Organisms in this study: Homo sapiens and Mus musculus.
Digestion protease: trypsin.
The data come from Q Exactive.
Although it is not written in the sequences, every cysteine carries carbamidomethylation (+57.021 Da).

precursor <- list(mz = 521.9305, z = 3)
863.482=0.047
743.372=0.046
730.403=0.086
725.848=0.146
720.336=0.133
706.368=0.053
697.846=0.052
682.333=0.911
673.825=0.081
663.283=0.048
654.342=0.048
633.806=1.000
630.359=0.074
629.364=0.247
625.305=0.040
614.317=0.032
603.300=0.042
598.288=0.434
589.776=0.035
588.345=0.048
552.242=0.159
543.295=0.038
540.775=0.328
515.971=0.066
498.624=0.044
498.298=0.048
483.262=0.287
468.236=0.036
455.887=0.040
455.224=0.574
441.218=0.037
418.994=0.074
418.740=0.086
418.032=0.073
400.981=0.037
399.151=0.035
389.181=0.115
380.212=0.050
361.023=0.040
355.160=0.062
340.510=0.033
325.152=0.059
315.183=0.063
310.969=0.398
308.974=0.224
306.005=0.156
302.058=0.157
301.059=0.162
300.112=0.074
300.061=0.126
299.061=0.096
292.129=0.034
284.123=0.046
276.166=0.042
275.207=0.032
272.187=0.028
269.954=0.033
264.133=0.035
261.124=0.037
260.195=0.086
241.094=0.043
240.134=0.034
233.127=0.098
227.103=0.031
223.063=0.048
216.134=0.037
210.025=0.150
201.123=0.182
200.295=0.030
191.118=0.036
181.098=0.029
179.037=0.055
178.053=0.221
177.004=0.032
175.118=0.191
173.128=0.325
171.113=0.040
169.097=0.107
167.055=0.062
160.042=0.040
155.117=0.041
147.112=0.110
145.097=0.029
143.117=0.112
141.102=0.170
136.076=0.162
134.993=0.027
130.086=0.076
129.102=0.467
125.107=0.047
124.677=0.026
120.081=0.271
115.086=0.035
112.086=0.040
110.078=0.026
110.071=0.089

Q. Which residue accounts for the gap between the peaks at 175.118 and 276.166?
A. The distance between the peaks is 101.048, which fits the residue mass of threonine (T), 101.048.

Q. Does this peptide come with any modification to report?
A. No modification to report.

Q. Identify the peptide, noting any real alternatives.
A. LSPADDELYQRTR (prob. 99%)

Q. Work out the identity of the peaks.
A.
* 175.12 = y1 +R
* 276.17 = y2 +T
* 418.74 = y6²⁺
* 483.26 = y7²⁺ +E
* 540.78 = y8²⁺ +D
* 598.29 = y9²⁺ +D
* 633.81 = y10²⁺ +A
* 682.33 = y11²⁺ +P
* 455.22 = y11³⁺
* 725.85 = y12²⁺ +S
* 201.12 = b2 +LS
* 543.30 = y4-NH3
* 706.37 = y5-NH3
* 589.78 = y9-NH3²⁺
* 673.83 = y11-NH3²⁺
* 173.13 = a2
* 284.12 = internal PAD
* 399.15 = internal PADD
* 112.09 = Imm-R-NH3
* 136.08 = Imm-Y